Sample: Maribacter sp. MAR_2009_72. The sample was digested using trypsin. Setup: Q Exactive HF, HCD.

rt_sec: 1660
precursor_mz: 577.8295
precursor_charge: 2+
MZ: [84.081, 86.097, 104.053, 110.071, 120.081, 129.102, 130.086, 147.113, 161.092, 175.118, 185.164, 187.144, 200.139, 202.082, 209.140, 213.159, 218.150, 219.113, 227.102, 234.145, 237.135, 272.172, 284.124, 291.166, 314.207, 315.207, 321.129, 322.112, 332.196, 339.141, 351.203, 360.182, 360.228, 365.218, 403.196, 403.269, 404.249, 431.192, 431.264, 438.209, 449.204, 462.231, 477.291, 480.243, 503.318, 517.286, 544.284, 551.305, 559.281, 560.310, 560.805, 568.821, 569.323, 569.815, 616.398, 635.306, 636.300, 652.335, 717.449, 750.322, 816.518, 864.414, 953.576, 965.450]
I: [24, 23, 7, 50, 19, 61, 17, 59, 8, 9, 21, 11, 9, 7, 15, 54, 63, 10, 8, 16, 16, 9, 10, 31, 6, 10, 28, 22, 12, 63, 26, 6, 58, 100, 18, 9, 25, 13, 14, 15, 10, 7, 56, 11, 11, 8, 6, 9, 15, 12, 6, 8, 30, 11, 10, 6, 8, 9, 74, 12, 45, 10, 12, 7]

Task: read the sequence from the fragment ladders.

Neutral mass 1153.644 Da (precursor m/z 577.8295, 2+).

y ions, from the C-terminus, starting at water plus a proton (19.018):
y1 147.113: +128.095 = K
y2 234.145: +87.032 = S
y3 291.166: +57.021 = G
y4 404.249: +113.083 = L/I
y5 503.318: +99.069 = V
y6 616.398: +113.080 = L/I
y7 717.449: +101.051 = T
y8 816.518: +99.069 = V
y9 953.576: +137.058 = H
From the last y ion up to MH+: 201.08 = a gap that could be N + S

b ladder as read from the N-terminus, with a proton (1.007) as the base:
b2 202.082: +201.075 = a gap that could be N + S
b3 339.141: +137.059 = H
b4 438.209: +99.068 = V
b6 652.335: +214.126 = a gap that could be L/I + T

These singly charged ions give only part of the sequence: {201.075}HVTLVLGSK. Any L could be I.

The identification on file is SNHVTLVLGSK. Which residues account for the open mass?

SN weighs 201.075, for the gap of 201.075.
Whole peptide: calculated 1153.646 Da, measured 1153.644.

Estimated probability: 0.99
Marked peaks:
717.449	y7
339.141	b3
129.102	y1-H2O
147.113	y1
477.291	y9^2+
213.159	int(LV)
110.071	immonium H
816.518	y8
291.166	y3
321.129	b3-H2O
404.249	y4
84.081	immonium K-NH3
86.097	immonium L/I
322.112	b3-NH3
185.164	int(LV-CO)
130.086	y1-NH3
234.145	y2
237.135	int(HV)
438.209	b4
209.140	int(HV-CO)
953.576	y9
503.318	y5
616.398	y6
652.335	b6
568.821	parent-H2O^2+
202.082	b2
314.207	int(VTL)